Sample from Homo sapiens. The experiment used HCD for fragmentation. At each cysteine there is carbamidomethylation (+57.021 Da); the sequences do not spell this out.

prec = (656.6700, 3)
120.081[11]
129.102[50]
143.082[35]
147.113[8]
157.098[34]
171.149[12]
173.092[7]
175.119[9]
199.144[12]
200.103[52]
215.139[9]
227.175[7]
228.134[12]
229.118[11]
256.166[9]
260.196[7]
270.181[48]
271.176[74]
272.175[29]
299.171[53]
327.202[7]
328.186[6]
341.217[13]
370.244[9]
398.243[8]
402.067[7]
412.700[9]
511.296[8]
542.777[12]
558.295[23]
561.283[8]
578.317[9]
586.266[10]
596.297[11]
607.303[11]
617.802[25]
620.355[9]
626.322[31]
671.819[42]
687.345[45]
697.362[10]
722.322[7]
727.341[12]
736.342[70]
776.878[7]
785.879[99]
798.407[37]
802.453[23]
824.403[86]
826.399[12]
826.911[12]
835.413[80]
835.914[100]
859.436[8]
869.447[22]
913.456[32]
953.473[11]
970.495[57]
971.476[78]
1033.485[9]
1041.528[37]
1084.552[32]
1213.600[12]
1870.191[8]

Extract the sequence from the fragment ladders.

For precursor m/z 656.6700 and charge 3+: neutral mass 1966.988 Da.

For the y series, read from the C-terminus and start from water plus a proton (19.018):
y1 175.119: +156.101 = R
y2 272.175: +97.056 = P
y? 558.295: +286.120 = an unread stretch
y? 687.345: +129.050 = a mass that would fit E
y? 824.403: +137.058 = H
y? 971.476: +147.073 = F
y? 1084.552: +113.076 = L/I
y? 1213.600: +129.048 = E
The whole peptide (MH+) lies 754.40 above the last y ion, matching an unread stretch

b series read N-terminus first; origin at a proton (1.007):
b2 143.082: +142.075 = a mass that would fit A + A
b3 200.103: +57.021 = G
b4 299.171: +99.068 = V
b5 398.243: +99.072 = V

Across the two ladders, b 398.243 to the complement of y 1213.600: 357.16 = an unread stretch

Reading, N- to C-terminus: {142.075}GVV{357.16}ELFH{129.050}{286.120}PR (unresolved stretches are given as masses). Read L as L or I.

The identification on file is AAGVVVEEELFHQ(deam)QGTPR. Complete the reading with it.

- AA: calculated 142.074, observed 142.075
- VEE: calculated 357.154, observed 357.16
- Q(deam): calculated 129.043, observed 129.050
- QGT: calculated 286.128, observed 286.120
The peptide's calculated mass is 1966.975 Da.

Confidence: 0.95
Explained peaks: Imm-F 120.08, int(GV-CO) 129.10, b2 143.08, int(GV) 157.10, int(VV-CO) 171.15, y1 175.12, int(VV) 199.14, b3 200.10, int(AGV) 228.13, int(VE) 229.12, int(GVV) 256.17, a4 271.18, y2 272.18, b4 299.17, int(AGVV) 327.20, int(VVE) 328.19, a5 370.24, b5 398.24, y7^2 412.70, y9^2 542.78, y5 558.30, y10^2 607.30, y11^2 671.82, y6 687.35, y12-H2O^2 727.34, y12^2 736.34, y13-H2O^2 776.88, y13^2 785.88, y7 824.40, y14-H2O^2 826.40, y14-NH3^2 826.91, y14^2 835.41, y14^2 iso1 835.91, y16^2 913.46, y8-H2O 953.47, y8 971.48, y9 1084.55, y10 1213.60